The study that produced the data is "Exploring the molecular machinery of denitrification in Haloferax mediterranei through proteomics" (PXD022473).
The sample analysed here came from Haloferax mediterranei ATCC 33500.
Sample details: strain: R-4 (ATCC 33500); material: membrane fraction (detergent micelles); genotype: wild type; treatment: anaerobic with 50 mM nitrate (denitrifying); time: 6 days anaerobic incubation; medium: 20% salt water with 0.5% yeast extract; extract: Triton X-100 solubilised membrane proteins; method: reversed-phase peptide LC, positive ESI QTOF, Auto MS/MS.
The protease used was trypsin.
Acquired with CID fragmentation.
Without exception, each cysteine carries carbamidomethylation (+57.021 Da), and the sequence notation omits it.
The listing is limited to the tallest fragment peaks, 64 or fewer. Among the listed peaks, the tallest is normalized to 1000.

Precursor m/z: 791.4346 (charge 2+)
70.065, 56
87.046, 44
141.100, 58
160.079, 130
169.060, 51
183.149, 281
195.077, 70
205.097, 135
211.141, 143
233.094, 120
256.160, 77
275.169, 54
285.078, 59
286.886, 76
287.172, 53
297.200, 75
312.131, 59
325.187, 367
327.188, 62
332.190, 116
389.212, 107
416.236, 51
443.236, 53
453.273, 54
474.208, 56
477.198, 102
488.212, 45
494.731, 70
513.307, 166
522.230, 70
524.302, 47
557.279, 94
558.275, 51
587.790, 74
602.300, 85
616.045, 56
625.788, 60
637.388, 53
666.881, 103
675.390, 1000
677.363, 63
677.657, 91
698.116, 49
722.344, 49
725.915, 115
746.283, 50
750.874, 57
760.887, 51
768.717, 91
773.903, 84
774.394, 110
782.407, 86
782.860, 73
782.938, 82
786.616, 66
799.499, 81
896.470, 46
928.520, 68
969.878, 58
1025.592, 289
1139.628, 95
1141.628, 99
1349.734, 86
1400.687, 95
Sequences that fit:
#1 MTPLNPELAILGGQK (0.99)
Explained intensity: 54% | Bond coverage: 8 of 14 | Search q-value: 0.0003 | Source protein: Cytochrome B (petD, I3R2N7) | Residues: 139-153 | Protein's organism: Haloferax mediterranei | Stretches of unproven order: P3-L4, P6-E7, L8-L11, Q14-K15
Explained peaks: 70.07 is immonium P | 183.15 is internal PL-CO | 205.10 is a2 | 211.14 is internal PL | 233.09 is b2 | 275.17 is y2 | 312.13 is b3-H2O | 325.19 is internal PLN | 332.19 is y3 | 389.21 is y4 | 443.24 is b4 | 513.31 is y10^2+ | 524.30 is internal PELAI | 557.28 is b5 | 637.39 is internal PELAIL | 666.88 is y13-NH3^2+ | 675.39 is y13^2+ | 725.92 is y14^2+ | 799.50 is y8 | 1025.59 is y10 | 1139.63 is y11